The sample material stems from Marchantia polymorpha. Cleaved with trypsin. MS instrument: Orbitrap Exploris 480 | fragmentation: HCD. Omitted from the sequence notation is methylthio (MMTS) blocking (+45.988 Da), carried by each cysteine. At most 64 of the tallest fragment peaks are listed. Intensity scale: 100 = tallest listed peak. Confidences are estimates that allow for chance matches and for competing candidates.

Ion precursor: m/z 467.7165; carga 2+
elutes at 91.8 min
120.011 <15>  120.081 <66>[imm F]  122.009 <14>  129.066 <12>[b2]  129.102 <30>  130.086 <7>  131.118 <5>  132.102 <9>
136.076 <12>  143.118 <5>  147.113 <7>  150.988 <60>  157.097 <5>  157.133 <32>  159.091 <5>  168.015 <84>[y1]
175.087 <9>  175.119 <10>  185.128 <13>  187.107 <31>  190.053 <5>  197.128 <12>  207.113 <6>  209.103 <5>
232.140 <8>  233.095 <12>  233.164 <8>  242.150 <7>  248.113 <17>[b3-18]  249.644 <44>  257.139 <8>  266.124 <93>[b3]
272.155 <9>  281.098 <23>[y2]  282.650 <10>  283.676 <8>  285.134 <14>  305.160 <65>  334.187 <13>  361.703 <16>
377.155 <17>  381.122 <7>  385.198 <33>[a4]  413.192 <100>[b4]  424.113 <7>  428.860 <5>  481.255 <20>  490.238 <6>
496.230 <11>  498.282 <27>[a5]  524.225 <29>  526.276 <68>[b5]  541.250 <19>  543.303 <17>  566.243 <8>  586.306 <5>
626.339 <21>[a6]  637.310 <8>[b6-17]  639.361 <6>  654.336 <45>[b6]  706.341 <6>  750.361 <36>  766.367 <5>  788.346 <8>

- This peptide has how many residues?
  Residues: 8.

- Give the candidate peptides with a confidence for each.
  {"GAHFIQLC": "99%"}

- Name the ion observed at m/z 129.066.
  The ion at m/z 129.066 is b2, corresponding to the first 2 residues (GA), charge 1+.

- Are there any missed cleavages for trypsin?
  No missed sites.

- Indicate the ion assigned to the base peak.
  The peak at m/z 413.192 comes from b4, that is, the first 4 residues (GAHF), charge 1+.